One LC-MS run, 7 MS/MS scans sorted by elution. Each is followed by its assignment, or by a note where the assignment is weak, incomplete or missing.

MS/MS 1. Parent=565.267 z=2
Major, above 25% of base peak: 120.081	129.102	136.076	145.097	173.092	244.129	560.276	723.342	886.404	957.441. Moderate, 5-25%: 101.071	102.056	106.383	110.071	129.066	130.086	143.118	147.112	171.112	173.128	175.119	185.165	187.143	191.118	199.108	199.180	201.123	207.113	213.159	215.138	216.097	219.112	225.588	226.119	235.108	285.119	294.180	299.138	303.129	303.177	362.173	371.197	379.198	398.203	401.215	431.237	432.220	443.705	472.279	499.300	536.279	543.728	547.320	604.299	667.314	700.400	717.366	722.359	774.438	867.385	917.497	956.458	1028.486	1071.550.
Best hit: TAAYYQQ(deam)GAR - possible, 50%; else TAAYYQ(deam)QGAR - possible, 45%
Peak identities under the best match:
m/z 101.071: Q immonium
m/z 129.066: int GA
m/z 136.076: Y immonium
m/z 145.097: a2
m/z 173.092: b2
m/z 175.119: y1
m/z 207.113: int AY-CO
m/z 226.119: b3-H2O
m/z 235.108: int AY
m/z 244.129: b3
m/z 303.177: y3
m/z 362.173: y6^2
m/z 432.220: y4
m/z 443.705: y7^2
m/z 560.276: y5
m/z 723.342: y6
m/z 886.404: y7
m/z 957.441: y8
m/z 1028.486: y9

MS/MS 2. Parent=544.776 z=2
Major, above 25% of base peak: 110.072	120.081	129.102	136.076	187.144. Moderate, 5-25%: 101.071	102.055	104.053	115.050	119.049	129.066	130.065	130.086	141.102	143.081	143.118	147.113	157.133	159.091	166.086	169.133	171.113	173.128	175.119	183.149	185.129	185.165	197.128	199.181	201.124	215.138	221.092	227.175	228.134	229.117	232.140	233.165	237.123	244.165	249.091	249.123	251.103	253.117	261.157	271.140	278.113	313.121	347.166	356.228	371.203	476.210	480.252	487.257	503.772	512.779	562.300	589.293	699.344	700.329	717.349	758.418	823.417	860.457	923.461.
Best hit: YGVK(gg)LTM(ox)F - possible, 55%
Peak identities:
m/z 104.053: M immonium
m/z 120.081: F immonium
m/z 136.076: Y immonium
m/z 166.086: y1
m/z 221.092: b2
m/z 249.123: y2-CH4SO
m/z 313.121: y2
m/z 512.779: p-CH4SO^2
m/z 562.300: b4
m/z 758.418: b6-H2O
m/z 923.461: b7

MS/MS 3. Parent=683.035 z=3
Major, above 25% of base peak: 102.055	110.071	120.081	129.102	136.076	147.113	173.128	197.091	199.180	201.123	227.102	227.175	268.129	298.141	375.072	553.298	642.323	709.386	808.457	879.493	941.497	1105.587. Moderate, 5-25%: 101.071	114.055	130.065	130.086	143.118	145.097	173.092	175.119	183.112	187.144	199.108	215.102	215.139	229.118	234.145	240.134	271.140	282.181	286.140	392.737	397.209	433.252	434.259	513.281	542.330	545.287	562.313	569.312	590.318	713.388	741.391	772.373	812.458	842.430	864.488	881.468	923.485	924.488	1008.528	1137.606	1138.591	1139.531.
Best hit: VTVK(gg)GNVEPEAVFQTVSK via the M+1 peak - confident, 99%
Bond coverage: 13 of 17
Residues whose order the peaks leave open: V1-T2, V3-K4, G5-N6, T15-V16
Peak identities:
m/z 101.071: Q immonium
m/z 102.055: E immonium
m/z 120.081: F immonium
m/z 129.102: y1-H2O
m/z 130.086: y1-NH3
m/z 147.113: y1
m/z 173.128: a2
m/z 183.112: b2-H2O
m/z 199.108: int EP-CO
m/z 201.123: b2
m/z 227.102: int EP
m/z 229.118: int VE
m/z 234.145: y2
m/z 271.140: int GNV
m/z 282.181: b3-H2O
m/z 298.141: int PEA
m/z 397.209: int PEAV
m/z 434.259: y4
m/z 542.330: b4
m/z 545.287: y5-NH3
m/z 553.298: y10^2
m/z 562.313: y5
m/z 709.386: y6
m/z 713.388: b6
m/z 808.457: y7
m/z 812.458: b7
m/z 879.493: y8
m/z 923.485: y16^2
m/z 924.488: b8-NH3
m/z 941.497: b8
m/z 1008.528: y9
m/z 1105.587: y10

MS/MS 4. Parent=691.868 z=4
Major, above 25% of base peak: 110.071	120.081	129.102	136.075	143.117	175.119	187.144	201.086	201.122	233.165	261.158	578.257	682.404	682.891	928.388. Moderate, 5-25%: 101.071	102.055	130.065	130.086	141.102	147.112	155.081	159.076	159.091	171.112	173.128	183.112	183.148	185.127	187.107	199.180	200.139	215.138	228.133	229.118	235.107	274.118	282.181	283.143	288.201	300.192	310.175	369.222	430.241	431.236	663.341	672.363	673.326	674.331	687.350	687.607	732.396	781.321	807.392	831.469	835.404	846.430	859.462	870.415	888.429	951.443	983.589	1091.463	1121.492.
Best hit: QVIVDHALIN(deam)GESEK(gg)NAVTSIFHK - unlikely, 35%; else QVIVDHALINGESEK(gg)NAVTSIFHK via the M+1 peak - unlikely, 35%
Peak identities under the best match:
m/z 101.071: a1
m/z 102.055: E immonium
m/z 110.071: H immonium
m/z 120.081: F immonium
m/z 129.102: y1-H2O
m/z 130.086: y1-NH3
m/z 147.112: y1
m/z 200.139: a2
m/z 228.133: b2
m/z 430.241: b8-NH3^2
m/z 431.236: y3
m/z 687.350: p-H2O^4
m/z 687.607: p-NH3^4
m/z 732.396: y6
m/z 831.469: y7
m/z 846.430: y22^3
m/z 859.462: b8-NH3
m/z 888.429: y15^2

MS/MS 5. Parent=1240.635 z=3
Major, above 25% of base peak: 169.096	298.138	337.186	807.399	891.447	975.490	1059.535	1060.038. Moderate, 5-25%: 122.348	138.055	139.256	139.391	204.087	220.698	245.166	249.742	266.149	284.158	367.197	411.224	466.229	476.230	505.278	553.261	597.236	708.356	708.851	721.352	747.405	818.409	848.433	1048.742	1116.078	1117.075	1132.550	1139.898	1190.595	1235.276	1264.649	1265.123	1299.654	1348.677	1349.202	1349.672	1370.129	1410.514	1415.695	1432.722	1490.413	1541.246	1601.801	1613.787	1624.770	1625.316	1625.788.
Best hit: VTTPAPADTPAPAPAEIPAPAPAPTPADVTKDVAEEK(gg) via the M+2 peak - probable, 90%
Bond coverage: 9 of 36
Residues whose order the peaks leave open: V1-T9, P10-A11, P12-A13, P14-E16, P18-A19, P20-A21, P22-A23, P24-T25, P26-K37
Peak identities:
m/z 266.149: int PAP
m/z 284.158: b3-H2O
m/z 298.138: int PAE
m/z 337.186: int PAPA
m/z 367.197: int TPAP
m/z 411.224: int PAEI
m/z 466.229: int PAPAE
m/z 505.278: int PAPAPA
m/z 553.261: int PAPADT
m/z 708.356: y12^2
m/z 708.851: y12^2 iso1
m/z 807.399: y14^2
m/z 891.447: y16^2
m/z 975.490: y18^2
m/z 1059.535: y20^2
m/z 1060.038: y20^2 iso1
m/z 1116.078: y21^2
m/z 1190.595: b13
m/z 1264.649: y24^2
m/z 1348.677: y26^2
m/z 1415.695: y12
m/z 1432.722: y28^2
m/z 1613.787: y14

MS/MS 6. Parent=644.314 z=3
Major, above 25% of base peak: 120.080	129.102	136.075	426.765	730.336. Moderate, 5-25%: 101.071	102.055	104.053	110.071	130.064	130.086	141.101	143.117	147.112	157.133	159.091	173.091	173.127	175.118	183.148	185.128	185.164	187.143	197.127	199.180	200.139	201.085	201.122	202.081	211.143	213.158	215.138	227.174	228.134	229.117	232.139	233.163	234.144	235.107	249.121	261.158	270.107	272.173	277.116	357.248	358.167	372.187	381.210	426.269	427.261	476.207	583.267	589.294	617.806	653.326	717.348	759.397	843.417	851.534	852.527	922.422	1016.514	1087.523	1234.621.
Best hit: EALK(gg)DPGDFLFSDFSK via the M+1 peak - probable, 90%
Bond coverage: 7 of 15
Residues whose order the peaks leave open: E1-A2, L3-F9, S12-D13
Peak identities:
m/z 102.055: a1
m/z 120.080: F immonium
m/z 129.102: y1-H2O
m/z 130.086: y1-NH3
m/z 147.112: y1
m/z 173.091: a2
m/z 201.085: b2
m/z 234.144: y2
m/z 270.107: int DPG
m/z 381.210: y3
m/z 427.261: int ALK(gg)
m/z 583.267: y5
m/z 653.326: b5-H2O
m/z 730.336: y6
m/z 843.417: y7
m/z 922.422: b8-H2O

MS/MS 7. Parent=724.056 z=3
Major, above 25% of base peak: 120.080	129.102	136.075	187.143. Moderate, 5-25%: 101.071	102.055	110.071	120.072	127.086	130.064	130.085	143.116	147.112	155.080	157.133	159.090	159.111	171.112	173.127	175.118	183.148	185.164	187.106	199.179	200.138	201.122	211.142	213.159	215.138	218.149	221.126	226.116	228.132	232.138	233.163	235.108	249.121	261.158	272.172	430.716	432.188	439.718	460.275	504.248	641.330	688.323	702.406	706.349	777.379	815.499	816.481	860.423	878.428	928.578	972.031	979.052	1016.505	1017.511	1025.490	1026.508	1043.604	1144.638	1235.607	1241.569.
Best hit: RVDFSTATFTDILK(gg)ELAK via the M+1 peak - confident, 99%
Bond coverage: 11 of 17
Residues whose order the peaks leave open: R1-T6, E15-L16
Peak identities:
m/z 102.055: E immonium
m/z 120.080: b2-NH3^2
m/z 129.102: y1-H2O
m/z 130.085: y1-NH3
m/z 147.112: y1
m/z 200.138: y2-H2O
m/z 201.122: y2-NH3
m/z 218.149: y2
m/z 221.126: int TF-CO
m/z 235.108: int FS
m/z 249.121: int TF
m/z 430.716: b8-H2O^2
m/z 439.718: b8^2
m/z 460.275: y4
m/z 504.248: b9-H2O^2
m/z 688.323: b6-H2O
m/z 702.406: y5
m/z 706.349: b6
m/z 777.379: b7
m/z 815.499: y6
m/z 860.423: b8-H2O
m/z 878.428: b8
m/z 928.578: y7
m/z 1025.490: b9
m/z 1043.604: y8
m/z 1144.638: y9
m/z 1241.569: b11

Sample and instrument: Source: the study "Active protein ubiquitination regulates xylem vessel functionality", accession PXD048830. The sample comes from Arabidopsis thaliana. Urea lysis, filter-aided trypsin digestion, K-ε-GG immunoaffinity enrichment of ubiquitinated peptides, label-free; EASY-nLC 1200 C18 115 min gradient, Q Exactive Plus, data-dependent TOP15. Proteins were proteolysed with trypsin. Measured on Q Exactive Plus (HCD).